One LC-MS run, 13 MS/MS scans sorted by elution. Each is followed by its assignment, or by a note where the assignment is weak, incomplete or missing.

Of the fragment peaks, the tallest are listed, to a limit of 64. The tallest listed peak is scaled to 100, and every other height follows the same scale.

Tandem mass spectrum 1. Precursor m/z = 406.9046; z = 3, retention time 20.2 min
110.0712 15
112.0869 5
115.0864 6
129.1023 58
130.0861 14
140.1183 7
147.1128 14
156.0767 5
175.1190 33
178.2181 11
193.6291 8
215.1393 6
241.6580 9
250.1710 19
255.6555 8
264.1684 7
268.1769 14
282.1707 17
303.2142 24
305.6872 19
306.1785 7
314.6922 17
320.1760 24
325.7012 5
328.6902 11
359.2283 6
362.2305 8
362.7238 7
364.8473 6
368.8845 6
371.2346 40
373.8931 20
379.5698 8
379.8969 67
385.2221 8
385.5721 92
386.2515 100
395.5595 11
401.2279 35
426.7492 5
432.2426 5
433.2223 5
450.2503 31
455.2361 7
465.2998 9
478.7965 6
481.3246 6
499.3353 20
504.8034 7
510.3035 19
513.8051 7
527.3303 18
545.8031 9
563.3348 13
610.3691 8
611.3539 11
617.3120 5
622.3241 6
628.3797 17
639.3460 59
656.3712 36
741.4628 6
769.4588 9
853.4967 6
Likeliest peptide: KRLEEIM[Oxidation]KR (tentative); alternatively KRIEEIM[Oxidation]KR (speculative)
Mass alone cannot separate the I and L versions.
Measured neutral mass: 1217.692 Da
Ions assigned, assuming the first: 112.0869 (immonium R-NH3) | 175.1190 (y1) | 250.1710 (y4-CH4SO^2) | 255.6555 (b4-NH3^2) | 264.1684 (b4^2) | 268.1769 (b2-NH3) | 282.1707 (y4^2) | 303.2142 (y2) | 320.1760 (b5-NH3^2) | 328.6902 (b5^2) | 385.5721 (precursor-CH4SO^3) | 386.2515 (y3-CH4SO) | 401.2279 (precursor-NH3^3) | 432.2426 (y3-H2O) | 433.2223 (y3-NH3) | 450.2503 (y3) | 499.3353 (a4) | 510.3035 (b4-NH3) | 513.8051 (y8-CH4SO^2) | 527.3303 (b4) | 545.8031 (y8^2) | 563.3348 (y4) | 628.3797 (a5) | 639.3460 (b5-NH3) | 656.3712 (b5) | 741.4628 (a6) | 769.4588 (b6)

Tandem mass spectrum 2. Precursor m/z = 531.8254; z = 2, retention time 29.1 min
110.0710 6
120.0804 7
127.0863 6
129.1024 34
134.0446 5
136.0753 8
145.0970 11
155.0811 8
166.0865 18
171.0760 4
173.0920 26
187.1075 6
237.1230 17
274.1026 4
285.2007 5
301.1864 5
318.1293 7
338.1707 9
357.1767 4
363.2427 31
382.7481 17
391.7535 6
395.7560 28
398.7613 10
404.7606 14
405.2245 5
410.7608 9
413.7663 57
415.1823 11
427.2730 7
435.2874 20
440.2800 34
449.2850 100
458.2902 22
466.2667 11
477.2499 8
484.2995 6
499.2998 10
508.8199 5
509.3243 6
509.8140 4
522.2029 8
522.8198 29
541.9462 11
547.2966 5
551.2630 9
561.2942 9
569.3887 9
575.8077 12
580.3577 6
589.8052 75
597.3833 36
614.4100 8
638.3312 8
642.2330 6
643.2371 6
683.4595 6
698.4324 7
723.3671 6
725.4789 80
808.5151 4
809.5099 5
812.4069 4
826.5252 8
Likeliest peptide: KRQAIKTAF (firm)
Modifications: none
Elemental formula: C48H83N15O12
From protein: DNA excision repair protein ERCC-5 (ERCC5, P28715)
Location: 115-123
Measured neutral mass: 1061.636 Da
Ions assigned: 120.0804 (immonium F) | 145.0970 (TA-CO internal) | 155.0811 (TA-H2O internal) | 166.0865 (y1) | 173.0920 (TA internal) | 237.1230 (y2) | 285.2007 (b2) | 301.1864 (KTA internal) | 338.1707 (y3) | 363.2427 (b6^2) | 404.7606 (b7-H2O^2) | 413.7663 (b7^2) | 440.2800 (b8-H2O^2) | 449.2850 (b8^2) | 466.2667 (y4) | 484.2995 (b4) | 522.8198 (precursor-H2O^2) | 569.3887 (a5) | 580.3577 (b5-NH3) | 597.3833 (b5) | 725.4789 (b6) | 808.5151 (b7-H2O) | 826.5252 (b7)

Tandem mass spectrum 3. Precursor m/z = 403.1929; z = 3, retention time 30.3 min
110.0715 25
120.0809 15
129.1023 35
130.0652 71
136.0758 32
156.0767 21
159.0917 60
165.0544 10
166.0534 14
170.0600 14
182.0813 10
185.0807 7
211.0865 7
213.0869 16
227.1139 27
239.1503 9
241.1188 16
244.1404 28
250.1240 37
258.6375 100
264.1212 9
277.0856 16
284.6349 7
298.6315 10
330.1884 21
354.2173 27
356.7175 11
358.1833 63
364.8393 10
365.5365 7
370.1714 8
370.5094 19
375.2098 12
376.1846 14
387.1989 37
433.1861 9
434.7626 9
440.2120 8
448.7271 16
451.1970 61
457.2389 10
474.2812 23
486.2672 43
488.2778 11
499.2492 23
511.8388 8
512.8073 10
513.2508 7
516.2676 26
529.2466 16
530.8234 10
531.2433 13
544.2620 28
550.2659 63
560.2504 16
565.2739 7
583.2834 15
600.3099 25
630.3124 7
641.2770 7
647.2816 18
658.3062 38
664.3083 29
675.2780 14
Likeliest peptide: SRNWNVREM[Oxidation] (firm)
Modifications: oxidation on M9
Elemental formula: C49H78N18O16S
From protein: Mitogen-activated protein kinase kinase kinase 1 (MAP3K1, Q13233)
Location: 574-582
Measured neutral mass: 1206.557 Da
Ions assigned: 159.0917 (immonium W) | 166.0534 (y1) | 227.1139 (b2-NH3) | 244.1404 (b2) | 264.1212 (b4-NH3^2) | 277.0856 (y2-H2O) | 330.1884 (a3) | 358.1833 (b3) | 387.1989 (y3-CH4SO) | 433.1861 (y3-H2O) | 448.7271 (b7-NH3^2) | 451.1970 (y3) | 457.2389 (b7^2) | 486.2672 (y4-CH4SO) | 513.2508 (b8-NH3^2) | 516.2676 (a4) | 544.2620 (b4) | 550.2659 (y4) | 600.3099 (y5-CH4SO) | 630.3124 (a5) | 641.2770 (b5-NH3) | 647.2816 (y5-NH3) | 658.3062 (b5) | 664.3083 (y5)

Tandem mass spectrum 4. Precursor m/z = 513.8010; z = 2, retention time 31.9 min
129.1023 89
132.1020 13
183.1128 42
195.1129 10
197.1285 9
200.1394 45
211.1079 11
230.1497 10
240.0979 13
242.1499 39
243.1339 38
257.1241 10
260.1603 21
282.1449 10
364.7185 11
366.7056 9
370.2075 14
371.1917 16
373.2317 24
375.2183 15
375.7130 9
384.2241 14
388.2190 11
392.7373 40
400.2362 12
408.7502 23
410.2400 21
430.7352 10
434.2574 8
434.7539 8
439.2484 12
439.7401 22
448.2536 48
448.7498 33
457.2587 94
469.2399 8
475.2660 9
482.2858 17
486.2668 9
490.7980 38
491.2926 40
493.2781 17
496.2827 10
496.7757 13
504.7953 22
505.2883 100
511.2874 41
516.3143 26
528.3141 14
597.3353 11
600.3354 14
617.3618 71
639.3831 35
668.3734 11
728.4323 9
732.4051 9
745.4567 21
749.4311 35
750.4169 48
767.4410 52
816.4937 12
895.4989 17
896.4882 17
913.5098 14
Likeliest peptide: [Gln->pyro-Glu]-QVAKTKQQI (firm)
Modifications: cyclisation to pyroglutamate on the N-terminus
Elemental formula: C45H79N13O14
From protein: Flotillin-1 (FLOT1, O75955)
Location: 241-249
Measured neutral mass: 1025.587 Da
Ions assigned: 132.1020 (y1) | 183.1128 (a2) | 200.1394 (AK internal) | 211.1079 (b2) | 230.1497 (KT internal) | 242.1499 (y2-H2O) | 243.1339 (y2-NH3) | 257.1241 (QQ internal) | 260.1603 (y2) | 282.1449 (b3) | 364.7185 (y6-NH3^2) | 370.2075 (y3-H2O) | 371.1917 (y3-NH3) | 373.2317 (y6^2) | 375.2183 (b7-H2O^2) | 375.7130 (b7-NH3^2) | 384.2241 (b7^2) | 388.2190 (y3) | 400.2362 (y7-NH3^2) | 408.7502 (y7^2) | 410.2400 (b4) | 439.2484 (b8-H2O^2) | 439.7401 (b8-NH3^2) | 448.2536 (b8^2) | 486.2668 (TKQQ internal) | 493.2781 (b5-H2O) | 504.7953 (precursor-H2O^2) | 505.2883 (precursor-NH3^2) | 511.2874 (b5) | 516.3143 (y4) | 600.3354 (y5-NH3) | 617.3618 (y5) | 639.3831 (b6) | 728.4323 (y6-NH3) | 745.4567 (y6) | 749.4311 (b7-H2O) | 750.4169 (b7-NH3) | 767.4410 (b7) | 816.4937 (y7) | 895.4989 (b8)

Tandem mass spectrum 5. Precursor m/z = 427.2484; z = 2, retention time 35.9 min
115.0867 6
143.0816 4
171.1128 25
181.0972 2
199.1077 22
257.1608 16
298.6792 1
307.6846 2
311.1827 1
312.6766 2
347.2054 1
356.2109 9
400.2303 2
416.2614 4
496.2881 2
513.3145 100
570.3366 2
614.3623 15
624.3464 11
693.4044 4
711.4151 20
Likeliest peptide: AAPTPGRAL (firm)
Modifications: none
Elemental formula: C37H64N12O11
From protein: SH3 and PX domain-containing protein 2B (SH3PXD2B, A1X283)
Location: 790-798
Measured neutral mass: 852.482 Da
Ions assigned: 115.0867 (a2) | 143.0816 (b2) | 171.1128 (PT-CO internal) | 181.0972 (PT-H2O internal) | 199.1077 (PT internal) | 257.1608 (y5^2) | 298.6792 (y6-H2O^2) | 307.6846 (y6^2) | 311.1827 (PGR internal) | 347.2054 (y7-H2O^2) | 356.2109 (y7^2) | 416.2614 (y4) | 496.2881 (y5-NH3) | 513.3145 (y5) | 614.3623 (y6) | 693.4044 (y7-H2O) | 711.4151 (y7)

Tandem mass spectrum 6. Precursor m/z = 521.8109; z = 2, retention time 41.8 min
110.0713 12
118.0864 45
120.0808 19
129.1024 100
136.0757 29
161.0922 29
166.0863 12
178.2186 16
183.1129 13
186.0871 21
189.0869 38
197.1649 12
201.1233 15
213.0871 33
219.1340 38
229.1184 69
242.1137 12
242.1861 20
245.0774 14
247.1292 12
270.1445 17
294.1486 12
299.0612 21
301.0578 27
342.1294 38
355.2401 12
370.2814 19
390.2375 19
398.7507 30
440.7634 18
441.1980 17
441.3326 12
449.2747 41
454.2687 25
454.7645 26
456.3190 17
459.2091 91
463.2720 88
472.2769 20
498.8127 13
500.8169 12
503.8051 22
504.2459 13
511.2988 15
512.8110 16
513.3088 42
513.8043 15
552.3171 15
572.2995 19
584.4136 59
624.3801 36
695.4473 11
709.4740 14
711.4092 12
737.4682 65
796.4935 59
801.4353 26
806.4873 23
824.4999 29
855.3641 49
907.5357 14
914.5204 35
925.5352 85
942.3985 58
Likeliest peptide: KLKTLPDEV (firm)
Modifications: none
Elemental formula: C47H83N11O15
From protein: Apoptosis inhibitor 5 (API5, Q9BZZ5)
Location: 158-166
Measured neutral mass: 1041.607 Da
Ions assigned: 118.0864 (y1) | 213.0871 (PD internal) | 229.1184 (y2-H2O) | 242.1861 (b2) | 245.0774 (DE internal) | 247.1292 (y2) | 342.1294 (PDE internal) | 370.2814 (b3) | 390.2375 (b7-NH3^2) | 398.7507 (b7^2) | 441.1980 (y4-H2O) | 454.2687 (b8-H2O^2) | 456.3190 (LKTL internal) | 459.2091 (y4) | 463.2720 (b8^2) | 512.8110 (precursor-H2O^2) | 584.4136 (b5) | 796.4935 (b7) | 801.4353 (y7) | 914.5204 (y8) | 925.5352 (b8)

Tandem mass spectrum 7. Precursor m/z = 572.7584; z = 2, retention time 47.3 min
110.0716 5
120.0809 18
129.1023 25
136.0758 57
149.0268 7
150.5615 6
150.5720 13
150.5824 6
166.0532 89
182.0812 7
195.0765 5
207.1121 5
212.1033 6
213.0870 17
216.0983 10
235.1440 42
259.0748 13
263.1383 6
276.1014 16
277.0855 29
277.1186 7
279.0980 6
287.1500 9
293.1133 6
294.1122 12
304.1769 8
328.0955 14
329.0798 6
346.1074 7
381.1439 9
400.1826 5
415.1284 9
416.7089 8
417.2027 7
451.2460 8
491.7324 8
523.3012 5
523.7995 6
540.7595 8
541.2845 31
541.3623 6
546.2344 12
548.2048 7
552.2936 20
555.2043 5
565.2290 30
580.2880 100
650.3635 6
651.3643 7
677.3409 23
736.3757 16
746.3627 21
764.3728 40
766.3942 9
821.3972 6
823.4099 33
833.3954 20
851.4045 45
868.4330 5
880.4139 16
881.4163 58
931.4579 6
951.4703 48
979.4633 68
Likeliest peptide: FRFEPSSQM[Oxidation] (firm)
Modifications: oxidation on M9
Elemental formula: C50H73N13O16S
Measured neutral mass: 1143.502 Da
Ions assigned: 120.0809 (immonium F) | 166.0532 (y1) | 216.0983 (SQ internal) | 276.1014 (y2-H2O) | 277.0855 (y2-NH3) | 277.1186 (FE internal) | 287.1500 (b2-NH3) | 294.1122 (y2) | 304.1769 (b2) | 381.1439 (y3) | 400.1826 (PSSQ internal) | 417.2027 (b7-H2O^2) | 451.2460 (b3) | 540.7595 (precursor-CH4SO^2) | 548.2048 (y5-NH3) | 552.2936 (a4) | 565.2290 (y5) | 580.2880 (b4) | 677.3409 (b5) | 736.3757 (a6) | 746.3627 (b6-H2O) | 764.3728 (b6) | 823.4099 (a7) | 833.3954 (b7-H2O) | 851.4045 (b7) | 951.4703 (a8) | 979.4633 (b8)

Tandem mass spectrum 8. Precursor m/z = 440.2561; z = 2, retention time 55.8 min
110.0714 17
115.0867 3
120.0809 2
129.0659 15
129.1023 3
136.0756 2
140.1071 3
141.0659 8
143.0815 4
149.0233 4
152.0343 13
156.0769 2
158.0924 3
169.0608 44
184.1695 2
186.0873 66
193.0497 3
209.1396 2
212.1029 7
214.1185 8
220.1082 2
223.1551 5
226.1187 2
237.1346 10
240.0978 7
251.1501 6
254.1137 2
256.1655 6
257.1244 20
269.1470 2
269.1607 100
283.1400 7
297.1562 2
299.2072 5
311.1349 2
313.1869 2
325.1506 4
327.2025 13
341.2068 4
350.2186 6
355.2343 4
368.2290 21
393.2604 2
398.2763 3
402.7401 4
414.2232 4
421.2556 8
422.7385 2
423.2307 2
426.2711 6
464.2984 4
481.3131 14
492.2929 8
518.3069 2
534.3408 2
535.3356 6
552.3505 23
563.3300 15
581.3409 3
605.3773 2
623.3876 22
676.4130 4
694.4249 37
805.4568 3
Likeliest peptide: GQAAALVHI (firm)
Modifications: none
Elemental formula: C39H66N12O11
From protein: Aldehyde oxidase (AOX1, Q06278)
Location: 1024-1032
Measured neutral mass: 878.498 Da
Ions assigned: 110.0714 (immonium H) | 115.0867 (AA-CO internal) | 143.0815 (AA internal) | 158.0924 (a2) | 169.0608 (b2-NH3) | 186.0873 (b2) | 209.1396 (VH-CO internal) | 214.1185 (AAA internal) | 237.1346 (VH internal) | 240.0978 (b3-NH3) | 251.1501 (y2-H2O) | 256.1655 (AAL internal) | 257.1244 (b3) | 269.1607 (y2) | 311.1349 (b4-NH3) | 327.2025 (AAAL internal) | 350.2186 (y3-H2O) | 355.2343 (AALV internal) | 368.2290 (y3) | 421.2556 (ALVH internal) | 481.3131 (y4) | 552.3505 (y5) | 623.3876 (y6) | 694.4249 (y7) | 805.4568 (y8-NH3)

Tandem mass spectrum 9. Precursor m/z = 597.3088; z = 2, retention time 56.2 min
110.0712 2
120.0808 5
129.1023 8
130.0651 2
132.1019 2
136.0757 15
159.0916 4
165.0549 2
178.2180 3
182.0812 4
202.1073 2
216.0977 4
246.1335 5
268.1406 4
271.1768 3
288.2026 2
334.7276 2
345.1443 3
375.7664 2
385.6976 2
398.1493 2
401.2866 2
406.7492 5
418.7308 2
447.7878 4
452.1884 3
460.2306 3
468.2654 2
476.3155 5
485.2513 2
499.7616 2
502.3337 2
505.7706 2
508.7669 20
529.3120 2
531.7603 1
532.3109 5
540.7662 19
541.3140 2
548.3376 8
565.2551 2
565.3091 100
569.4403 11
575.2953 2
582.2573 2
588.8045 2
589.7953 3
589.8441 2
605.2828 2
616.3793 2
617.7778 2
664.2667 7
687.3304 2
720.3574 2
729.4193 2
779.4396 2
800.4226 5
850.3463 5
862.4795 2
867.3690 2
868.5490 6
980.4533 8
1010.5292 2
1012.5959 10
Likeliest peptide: [Gln->pyro-Glu]-QRM[Oxidation]YNTLRL (good)
Modifications: cyclisation to pyroglutamate on the N-terminus and oxidation on M3
Elemental formula: C51H84N16O15S
From protein: ATP-binding cassette sub-family F member 3 (ABCF3, Q9NUQ8)
Location: 66-74
Measured neutral mass: 1192.603 Da
Ions assigned: 132.1019 (y1) | 136.0757 (immonium Y) | 268.1406 (b2) | 271.1768 (y2-NH3) | 288.2026 (y2) | 398.1493 (b3-NH3) | 401.2866 (y3) | 502.3337 (y4) | 531.7603 (b8^2) | 565.3091 (precursor-CH4SO^2) | 616.3793 (y5) | 779.4396 (y6) | 862.4795 (y7-CH4SO)

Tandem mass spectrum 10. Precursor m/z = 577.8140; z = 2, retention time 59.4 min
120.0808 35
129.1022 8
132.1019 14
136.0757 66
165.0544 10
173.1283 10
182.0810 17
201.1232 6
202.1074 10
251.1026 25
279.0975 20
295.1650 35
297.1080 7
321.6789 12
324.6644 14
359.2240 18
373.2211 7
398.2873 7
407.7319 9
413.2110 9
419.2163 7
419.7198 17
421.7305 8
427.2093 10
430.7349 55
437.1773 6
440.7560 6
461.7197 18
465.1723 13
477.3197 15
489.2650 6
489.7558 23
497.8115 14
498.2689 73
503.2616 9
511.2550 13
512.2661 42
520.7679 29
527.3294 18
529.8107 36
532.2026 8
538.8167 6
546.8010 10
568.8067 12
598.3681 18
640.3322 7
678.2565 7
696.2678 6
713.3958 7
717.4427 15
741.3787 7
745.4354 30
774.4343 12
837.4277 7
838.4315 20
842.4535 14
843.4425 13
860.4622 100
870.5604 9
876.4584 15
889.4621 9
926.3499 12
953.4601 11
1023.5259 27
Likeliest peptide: RLKEAFDYI (firm)
Modifications: none
Elemental formula: C54H83N13O15
From protein: Dual specificity protein phosphatase 5 (DUSP5, Q16690)
Location: 285-293
Measured neutral mass: 1153.613 Da
Ions assigned: 120.0808 (immonium F) | 132.1019 (y1) | 136.0757 (immonium Y) | 251.1026 (DY-CO internal) | 279.0975 (DY internal) | 295.1650 (y2) | 373.2211 (b6^2) | 398.2873 (b3) | 421.7305 (b7-H2O^2) | 430.7349 (b7^2) | 503.2616 (b8-H2O^2) | 512.2661 (b8^2) | 527.3294 (b4) | 568.8067 (precursor-H2O^2) | 598.3681 (b5) | 717.4427 (a6) | 745.4354 (b6) | 842.4535 (b7-H2O) | 843.4425 (b7-NH3) | 860.4622 (b7) | 1023.5259 (b8)

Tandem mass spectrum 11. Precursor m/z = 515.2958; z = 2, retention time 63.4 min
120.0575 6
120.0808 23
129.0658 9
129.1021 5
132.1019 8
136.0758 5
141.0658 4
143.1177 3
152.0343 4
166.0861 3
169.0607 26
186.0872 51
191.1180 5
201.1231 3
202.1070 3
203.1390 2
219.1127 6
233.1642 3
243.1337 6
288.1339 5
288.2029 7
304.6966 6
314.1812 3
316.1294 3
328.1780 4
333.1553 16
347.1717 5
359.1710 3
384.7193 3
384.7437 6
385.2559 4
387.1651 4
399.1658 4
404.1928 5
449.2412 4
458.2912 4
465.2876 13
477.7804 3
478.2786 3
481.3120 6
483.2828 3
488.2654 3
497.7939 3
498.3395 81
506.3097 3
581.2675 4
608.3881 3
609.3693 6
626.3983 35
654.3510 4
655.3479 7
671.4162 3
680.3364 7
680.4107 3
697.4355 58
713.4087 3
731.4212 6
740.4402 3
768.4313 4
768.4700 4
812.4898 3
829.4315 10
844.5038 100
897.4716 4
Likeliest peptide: GQFAAPLRGI (good)
Modifications: none
Elemental formula: C47H76N14O12
From protein: Complement C1q tumor necrosis factor-related protein 6 (C1QTNF6, Q9BXI9)
Location: 181-190
Measured neutral mass: 1028.577 Da
Ions assigned: 120.0808 (immonium F) | 132.1019 (y1) | 169.0607 (b2-NH3) | 186.0872 (b2) | 191.1180 (FA-CO internal) | 219.1127 (FA internal) | 316.1294 (b3-NH3) | 333.1553 (b3) | 347.1717 (QFA internal) | 387.1651 (b4-NH3) | 404.1928 (b4) | 609.3693 (y6-NH3) | 626.3983 (y6) | 680.4107 (y7-NH3) | 697.4355 (y7) | 844.5038 (y8)

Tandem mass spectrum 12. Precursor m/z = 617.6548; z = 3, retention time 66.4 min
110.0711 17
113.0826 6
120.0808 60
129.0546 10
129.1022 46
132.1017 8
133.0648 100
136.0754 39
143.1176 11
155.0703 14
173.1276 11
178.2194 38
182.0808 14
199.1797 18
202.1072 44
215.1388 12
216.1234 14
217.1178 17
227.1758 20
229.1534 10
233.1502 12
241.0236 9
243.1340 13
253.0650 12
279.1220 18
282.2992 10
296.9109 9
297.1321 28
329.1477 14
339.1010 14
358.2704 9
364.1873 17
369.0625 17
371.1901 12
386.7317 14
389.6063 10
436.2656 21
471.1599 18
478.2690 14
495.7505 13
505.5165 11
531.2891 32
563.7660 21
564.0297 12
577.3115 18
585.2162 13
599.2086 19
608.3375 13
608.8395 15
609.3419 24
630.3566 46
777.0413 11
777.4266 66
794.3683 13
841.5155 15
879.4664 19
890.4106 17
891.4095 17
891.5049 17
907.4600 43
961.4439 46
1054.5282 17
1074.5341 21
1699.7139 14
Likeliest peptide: KDEISTTDAIFVQRDL (good)
Modifications: none
Elemental formula: C80H131N21O29
From protein: Plasminogen activator inhibitor 1 (SERPINE1, P05121)
Location: 111-126
Measured neutral mass: 1849.943 Da
Ions assigned: 120.0808 (immonium F) | 132.1017 (y1) | 531.2891 (y4) | 630.3566 (y5) | 777.4266 (y6) | 890.4106 (b8) | 891.4095 (b8 M+1) | 961.4439 (b9) | 1074.5341 (b10)

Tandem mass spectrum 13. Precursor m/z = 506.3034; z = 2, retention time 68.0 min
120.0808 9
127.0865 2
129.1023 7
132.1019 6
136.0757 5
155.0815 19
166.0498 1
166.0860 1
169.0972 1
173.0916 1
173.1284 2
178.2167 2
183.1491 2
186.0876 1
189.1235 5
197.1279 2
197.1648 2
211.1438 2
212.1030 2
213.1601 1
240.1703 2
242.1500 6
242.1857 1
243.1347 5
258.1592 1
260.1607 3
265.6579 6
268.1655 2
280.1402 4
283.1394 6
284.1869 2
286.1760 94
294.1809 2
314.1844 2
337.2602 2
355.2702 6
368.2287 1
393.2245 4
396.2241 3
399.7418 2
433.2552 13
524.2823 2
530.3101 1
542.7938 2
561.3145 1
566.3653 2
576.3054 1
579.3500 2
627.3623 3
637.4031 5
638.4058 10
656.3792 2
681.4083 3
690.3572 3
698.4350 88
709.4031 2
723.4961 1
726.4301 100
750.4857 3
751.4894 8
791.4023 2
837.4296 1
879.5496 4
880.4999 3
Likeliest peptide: RLYPPVPGI (firm)
Modifications: none
Elemental formula: C49H78N12O11
Measured neutral mass: 1010.592 Da
Ions assigned: 127.0865 (PG-CO internal) | 132.1019 (y1) | 136.0757 (immonium Y) | 155.0815 (PG internal) | 189.1235 (y2) | 197.1279 (PV internal) | 265.6579 (b4^2) | 268.1655 (y3-H2O) | 286.1760 (y3) | 294.1809 (PPV internal) | 314.1844 (b5^2) | 433.2552 (b3) | 530.3101 (b4) | 579.3500 (y6) | 627.3623 (b5) | 698.4350 (a6) | 709.4031 (b6-NH3) | 726.4301 (b6) | 880.4999 (b8)
Probable co-eluting peptide: KLIPNAIQI (2+), giving 242.1857 (b2) | 260.1607 (y2) | 355.2702 (b3) | 566.3653 (b5) | 637.4031 (b6) | 750.4857 (b7)

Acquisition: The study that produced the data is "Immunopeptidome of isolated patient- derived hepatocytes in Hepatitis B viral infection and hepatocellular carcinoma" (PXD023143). The sample was obtained from Homo sapiens. The sample: extract: HLA-I bound peptides (immunoprecipitation). No digest: the peptides were measured without adding a protease. The spectra come from Orbitrap Fusion Lumos, and fragmentation was by HCD.